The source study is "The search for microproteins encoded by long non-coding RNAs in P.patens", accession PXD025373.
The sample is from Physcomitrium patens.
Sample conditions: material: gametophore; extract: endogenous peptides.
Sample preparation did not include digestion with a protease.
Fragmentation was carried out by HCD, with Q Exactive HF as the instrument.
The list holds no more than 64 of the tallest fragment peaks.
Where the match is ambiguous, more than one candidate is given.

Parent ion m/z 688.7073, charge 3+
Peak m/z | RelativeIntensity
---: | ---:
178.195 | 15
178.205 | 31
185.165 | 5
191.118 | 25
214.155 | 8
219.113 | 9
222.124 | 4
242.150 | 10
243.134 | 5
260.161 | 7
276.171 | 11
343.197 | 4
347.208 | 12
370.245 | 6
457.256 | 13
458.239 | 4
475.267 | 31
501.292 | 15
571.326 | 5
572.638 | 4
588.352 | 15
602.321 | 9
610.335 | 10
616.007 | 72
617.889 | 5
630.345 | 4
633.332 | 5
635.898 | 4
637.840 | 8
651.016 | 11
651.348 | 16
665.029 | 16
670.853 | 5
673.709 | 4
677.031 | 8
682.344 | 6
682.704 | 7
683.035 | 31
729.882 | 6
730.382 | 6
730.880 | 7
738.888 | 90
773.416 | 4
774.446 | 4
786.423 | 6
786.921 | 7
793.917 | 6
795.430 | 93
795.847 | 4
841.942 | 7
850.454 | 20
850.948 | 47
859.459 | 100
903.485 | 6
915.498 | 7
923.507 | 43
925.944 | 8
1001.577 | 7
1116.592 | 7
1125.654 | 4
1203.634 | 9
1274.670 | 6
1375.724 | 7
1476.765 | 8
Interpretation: AFKQITTASDNLRKETQL (near certain, 99%)
Molecular formula: C89H150N26O30; Calculated monoisotopic mass: 2063.1011 Da; Error: -0.5 ppm; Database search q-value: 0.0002; Protein match: Uncharacterized protein (LOC112291799, A0A2K1JIX3); Residues: 34-51; Taxon: Physcomitrium patens; Observed mass: 2063.100 Da; Residues whose order the peaks leave open: N11-L12, R13-T16, Q17-L18
Interpreted peaks: 260.161 -> y2; 774.446 -> y6; 1001.577 -> y8; 501.292 -> y8(2+); 1116.592 -> y9; 1203.634 -> y10; 602.321 -> y10(2+); 1274.670 -> y11; 637.840 -> y11(2+); 1375.724 -> y12; 1476.765 -> y13; 738.888 -> y13(2+); 795.430 -> y14(2+); 859.459 -> y15(2+); 923.507 -> y16(2+); 616.007 -> y16(3+); 665.029 -> y17(3+); 219.113 -> b2; 347.208 -> b3; 475.267 -> b4; 588.352 -> b5; 242.150 -> y2-H2O; 243.134 -> y2-NH3; 343.197 -> y3-H2O; 729.882 -> y13-H2O(2+); 786.423 -> y14-H2O(2+); 786.921 -> y14-NH3(2+); 850.454 -> y15-H2O(2+); 850.948 -> y15-NH3(2+); 457.256 -> b4-H2O; 458.239 -> b4-NH3; 571.326 -> b5-NH3; 773.416 -> b7-NH3; 191.118 -> a2; 682.704 -> parent-H2O(3+); 683.035 -> parent-NH3(3+); 276.171 -> int(FK); 370.245 -> int(KQI); 730.382 -> y13-H2O(2+) iso1; 730.880 -> y13-H2O(2+) iso2